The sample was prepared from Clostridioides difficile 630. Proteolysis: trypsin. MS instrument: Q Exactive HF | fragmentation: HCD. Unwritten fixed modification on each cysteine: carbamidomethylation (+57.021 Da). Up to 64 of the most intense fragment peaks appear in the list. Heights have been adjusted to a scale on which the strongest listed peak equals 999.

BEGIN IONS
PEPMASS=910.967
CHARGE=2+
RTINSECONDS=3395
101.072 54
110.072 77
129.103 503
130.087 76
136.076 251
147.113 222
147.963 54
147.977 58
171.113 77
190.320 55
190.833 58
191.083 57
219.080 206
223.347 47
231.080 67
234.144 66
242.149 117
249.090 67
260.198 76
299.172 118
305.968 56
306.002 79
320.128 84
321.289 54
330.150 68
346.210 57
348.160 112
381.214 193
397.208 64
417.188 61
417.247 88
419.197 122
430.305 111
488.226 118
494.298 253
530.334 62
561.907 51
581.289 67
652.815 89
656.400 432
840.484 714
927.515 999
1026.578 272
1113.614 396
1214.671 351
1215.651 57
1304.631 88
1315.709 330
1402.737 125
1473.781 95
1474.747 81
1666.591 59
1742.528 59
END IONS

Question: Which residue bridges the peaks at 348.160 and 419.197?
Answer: Observed difference: 71.037. Matching residue: alanine (A). Residue mass: 71.037.

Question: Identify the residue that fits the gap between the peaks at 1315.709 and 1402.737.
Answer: Delta = 87.028; match: serine (S) (residue mass 87.032).

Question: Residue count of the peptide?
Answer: The peptide is 18 residues long.

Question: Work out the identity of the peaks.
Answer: 147.113 = y1 +K | 260.198 = y2 +I | 430.305 = y4 +GL | 656.400 = y6 +PE | 840.484 = y8 +PS | 927.515 = y9 +S | 1026.578 = y10 +V | 1113.614 = y11 +S | 1214.671 = y12 +T | 1315.709 = y13 +T | 1402.737 = y14 +S | 1473.781 = y15 +A | 348.160 = b3 +VTM[+15.9949] | 419.197 = b4 +A | 129.103 = y1-H2O | 130.087 = y1-NH3 | 330.150 = b3-H2O | 488.226 = b5-H2O | 171.113 = int(GL) | 191.083 = int(M[+15.9949]A-CO) | 219.080 = int(M[+15.9949]A) | 231.080 = int(TM[+15.9949]-H2O) | 249.090 = int(TM[+15.9949]) | 320.128 = int(TM[+15.9949]A) | 397.208 = int(PEGL)

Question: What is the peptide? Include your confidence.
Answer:
- VTM[+15.9949]ASTTSVSPSPEGLIK (0.99)

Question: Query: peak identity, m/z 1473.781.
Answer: The annotation at m/z 1473.781 is y15, which stands for the last 15 residues (ASTTSVSPSPEGLIK), charge 1+.

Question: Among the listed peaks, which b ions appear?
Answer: b3 and b4.